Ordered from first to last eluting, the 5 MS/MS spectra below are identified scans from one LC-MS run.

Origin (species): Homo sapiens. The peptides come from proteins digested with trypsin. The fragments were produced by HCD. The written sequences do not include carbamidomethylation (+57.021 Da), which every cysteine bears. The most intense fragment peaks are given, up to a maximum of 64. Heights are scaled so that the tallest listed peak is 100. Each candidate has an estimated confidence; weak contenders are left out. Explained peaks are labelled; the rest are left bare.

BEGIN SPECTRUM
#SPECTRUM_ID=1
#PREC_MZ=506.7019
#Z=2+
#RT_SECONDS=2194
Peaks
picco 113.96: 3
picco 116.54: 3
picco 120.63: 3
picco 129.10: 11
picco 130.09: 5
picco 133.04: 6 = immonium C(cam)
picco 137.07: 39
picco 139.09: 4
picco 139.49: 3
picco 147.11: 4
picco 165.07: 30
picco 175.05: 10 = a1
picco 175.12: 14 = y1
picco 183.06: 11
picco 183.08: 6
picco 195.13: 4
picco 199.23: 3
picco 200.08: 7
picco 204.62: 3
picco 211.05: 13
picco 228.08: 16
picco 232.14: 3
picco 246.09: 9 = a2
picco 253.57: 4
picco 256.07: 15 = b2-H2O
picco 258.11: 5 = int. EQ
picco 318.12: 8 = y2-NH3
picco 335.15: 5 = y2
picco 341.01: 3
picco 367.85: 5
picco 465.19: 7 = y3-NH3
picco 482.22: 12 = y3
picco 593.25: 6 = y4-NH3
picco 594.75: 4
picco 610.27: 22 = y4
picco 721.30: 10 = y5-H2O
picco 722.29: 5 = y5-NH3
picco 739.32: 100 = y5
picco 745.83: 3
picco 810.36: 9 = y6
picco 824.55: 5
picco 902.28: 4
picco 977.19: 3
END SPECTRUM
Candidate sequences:
1) [+42.0106]-CAEQFCR 0.99
Matched intensity: 54%
Neutral mass: 1011.389 Da

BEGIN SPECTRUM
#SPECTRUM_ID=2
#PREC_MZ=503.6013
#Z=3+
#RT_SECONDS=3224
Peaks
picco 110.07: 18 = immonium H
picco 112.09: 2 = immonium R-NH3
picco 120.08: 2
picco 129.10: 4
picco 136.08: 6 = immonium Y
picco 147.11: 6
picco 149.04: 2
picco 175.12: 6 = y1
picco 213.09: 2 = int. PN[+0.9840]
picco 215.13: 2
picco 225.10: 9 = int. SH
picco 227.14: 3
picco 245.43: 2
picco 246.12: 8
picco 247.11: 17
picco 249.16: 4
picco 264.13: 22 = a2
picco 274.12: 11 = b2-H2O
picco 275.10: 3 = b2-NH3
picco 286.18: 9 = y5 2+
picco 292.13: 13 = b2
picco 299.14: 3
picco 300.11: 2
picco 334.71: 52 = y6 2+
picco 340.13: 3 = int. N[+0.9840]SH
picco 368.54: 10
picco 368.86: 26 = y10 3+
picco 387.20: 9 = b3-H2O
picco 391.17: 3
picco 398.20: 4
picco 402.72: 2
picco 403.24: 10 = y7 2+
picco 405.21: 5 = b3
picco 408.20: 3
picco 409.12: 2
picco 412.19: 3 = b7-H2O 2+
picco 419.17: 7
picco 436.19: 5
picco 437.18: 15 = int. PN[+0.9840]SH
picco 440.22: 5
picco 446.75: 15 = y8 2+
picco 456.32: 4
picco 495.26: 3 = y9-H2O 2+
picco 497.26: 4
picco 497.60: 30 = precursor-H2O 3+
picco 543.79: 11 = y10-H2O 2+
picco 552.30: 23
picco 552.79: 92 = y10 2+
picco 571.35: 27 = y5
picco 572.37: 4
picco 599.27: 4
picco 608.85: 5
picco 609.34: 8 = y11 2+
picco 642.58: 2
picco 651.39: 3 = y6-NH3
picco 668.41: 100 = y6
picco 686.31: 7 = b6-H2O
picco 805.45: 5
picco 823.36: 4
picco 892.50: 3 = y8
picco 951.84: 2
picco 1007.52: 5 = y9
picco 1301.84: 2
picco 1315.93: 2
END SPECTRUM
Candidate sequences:
1) QYLPN[+0.9840]SHPPTVVR 0.99
Matched intensity: 77%
Neutral mass: 1507.782 Da

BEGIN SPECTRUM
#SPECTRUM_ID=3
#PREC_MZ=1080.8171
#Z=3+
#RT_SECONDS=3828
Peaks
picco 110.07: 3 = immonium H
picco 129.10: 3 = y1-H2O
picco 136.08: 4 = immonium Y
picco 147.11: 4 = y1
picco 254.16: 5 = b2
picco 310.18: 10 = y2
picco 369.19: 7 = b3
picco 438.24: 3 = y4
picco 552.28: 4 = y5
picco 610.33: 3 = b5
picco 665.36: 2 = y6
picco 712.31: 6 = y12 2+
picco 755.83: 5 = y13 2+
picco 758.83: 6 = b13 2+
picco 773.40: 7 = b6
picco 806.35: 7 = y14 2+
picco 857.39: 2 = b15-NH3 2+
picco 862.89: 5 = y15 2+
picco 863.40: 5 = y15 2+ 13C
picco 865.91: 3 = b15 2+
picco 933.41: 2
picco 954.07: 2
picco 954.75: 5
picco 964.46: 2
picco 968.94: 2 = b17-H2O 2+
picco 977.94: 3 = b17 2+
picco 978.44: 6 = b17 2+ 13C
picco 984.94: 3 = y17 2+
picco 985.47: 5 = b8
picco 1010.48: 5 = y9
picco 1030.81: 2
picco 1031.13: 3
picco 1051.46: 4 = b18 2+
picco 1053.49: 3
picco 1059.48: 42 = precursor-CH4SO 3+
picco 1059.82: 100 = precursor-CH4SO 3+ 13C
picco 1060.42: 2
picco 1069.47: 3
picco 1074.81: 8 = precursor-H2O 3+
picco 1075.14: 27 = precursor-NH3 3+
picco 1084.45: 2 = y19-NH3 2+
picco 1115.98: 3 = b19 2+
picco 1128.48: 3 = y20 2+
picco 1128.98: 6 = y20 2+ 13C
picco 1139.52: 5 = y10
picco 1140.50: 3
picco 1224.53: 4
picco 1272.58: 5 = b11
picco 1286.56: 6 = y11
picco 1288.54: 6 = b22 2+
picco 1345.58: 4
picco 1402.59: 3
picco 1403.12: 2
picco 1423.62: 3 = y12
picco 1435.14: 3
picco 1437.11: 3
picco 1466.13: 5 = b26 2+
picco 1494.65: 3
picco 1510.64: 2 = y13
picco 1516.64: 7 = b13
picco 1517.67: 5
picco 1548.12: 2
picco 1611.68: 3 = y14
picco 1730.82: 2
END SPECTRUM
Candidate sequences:
1) RPDIQYPDATDEDITSHM[+15.9949]ESEELNGAYK 0.99
Matched intensity: 85%
Neutral mass: 3239.429 Da

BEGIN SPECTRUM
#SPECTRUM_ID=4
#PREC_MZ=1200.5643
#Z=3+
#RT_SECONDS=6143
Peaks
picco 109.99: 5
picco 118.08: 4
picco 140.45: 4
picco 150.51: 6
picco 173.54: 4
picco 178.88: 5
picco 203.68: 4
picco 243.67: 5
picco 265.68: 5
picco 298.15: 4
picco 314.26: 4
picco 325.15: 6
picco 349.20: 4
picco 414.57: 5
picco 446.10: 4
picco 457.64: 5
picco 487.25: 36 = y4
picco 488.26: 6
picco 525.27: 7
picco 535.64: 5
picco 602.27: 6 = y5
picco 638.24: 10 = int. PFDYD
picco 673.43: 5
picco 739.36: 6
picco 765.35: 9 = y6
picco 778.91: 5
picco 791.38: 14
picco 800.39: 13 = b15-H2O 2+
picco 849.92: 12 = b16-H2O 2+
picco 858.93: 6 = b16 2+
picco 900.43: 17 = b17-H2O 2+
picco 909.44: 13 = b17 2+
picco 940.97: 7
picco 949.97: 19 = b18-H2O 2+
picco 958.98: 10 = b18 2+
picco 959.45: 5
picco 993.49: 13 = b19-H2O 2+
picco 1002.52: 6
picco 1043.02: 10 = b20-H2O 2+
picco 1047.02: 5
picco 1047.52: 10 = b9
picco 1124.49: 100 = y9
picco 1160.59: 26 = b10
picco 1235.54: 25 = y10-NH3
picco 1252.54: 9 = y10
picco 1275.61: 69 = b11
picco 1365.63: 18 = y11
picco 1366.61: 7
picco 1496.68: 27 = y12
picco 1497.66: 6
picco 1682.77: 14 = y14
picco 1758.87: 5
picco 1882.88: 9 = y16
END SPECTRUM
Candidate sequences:
1) YCVRPNSGIIDPGSTVTVSVMLQPFDYDPNEK with an M+1 precursor 0.90
Matched intensity: 74%
Neutral mass: 3598.671 Da (M+1 peak)

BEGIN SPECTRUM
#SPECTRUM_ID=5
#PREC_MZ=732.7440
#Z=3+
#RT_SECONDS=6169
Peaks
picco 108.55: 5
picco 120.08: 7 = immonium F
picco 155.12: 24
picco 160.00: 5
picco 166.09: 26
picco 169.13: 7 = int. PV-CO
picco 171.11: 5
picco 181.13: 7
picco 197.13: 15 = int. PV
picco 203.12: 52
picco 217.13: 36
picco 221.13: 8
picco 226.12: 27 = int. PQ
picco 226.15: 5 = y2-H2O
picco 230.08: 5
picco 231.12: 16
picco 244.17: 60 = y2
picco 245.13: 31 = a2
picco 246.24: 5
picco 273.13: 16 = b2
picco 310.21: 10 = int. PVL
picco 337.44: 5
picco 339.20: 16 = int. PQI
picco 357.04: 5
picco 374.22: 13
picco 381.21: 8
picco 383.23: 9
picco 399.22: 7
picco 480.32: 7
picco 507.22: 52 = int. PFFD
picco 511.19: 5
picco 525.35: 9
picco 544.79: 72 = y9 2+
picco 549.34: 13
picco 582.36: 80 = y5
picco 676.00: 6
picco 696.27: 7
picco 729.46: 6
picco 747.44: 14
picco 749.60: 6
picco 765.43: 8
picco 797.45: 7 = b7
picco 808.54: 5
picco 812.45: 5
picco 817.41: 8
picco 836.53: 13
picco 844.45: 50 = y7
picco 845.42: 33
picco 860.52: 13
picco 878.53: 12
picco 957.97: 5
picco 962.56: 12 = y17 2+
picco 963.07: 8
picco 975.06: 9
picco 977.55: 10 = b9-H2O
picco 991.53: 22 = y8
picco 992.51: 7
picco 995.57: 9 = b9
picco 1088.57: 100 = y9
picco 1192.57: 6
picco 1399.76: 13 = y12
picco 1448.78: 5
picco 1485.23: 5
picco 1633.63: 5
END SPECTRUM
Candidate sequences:
1) [+42.0106]-VMPVLKSPTIPFFDPQIPK 0.90
Matched intensity: 58%
Neutral mass: 2195.210 Da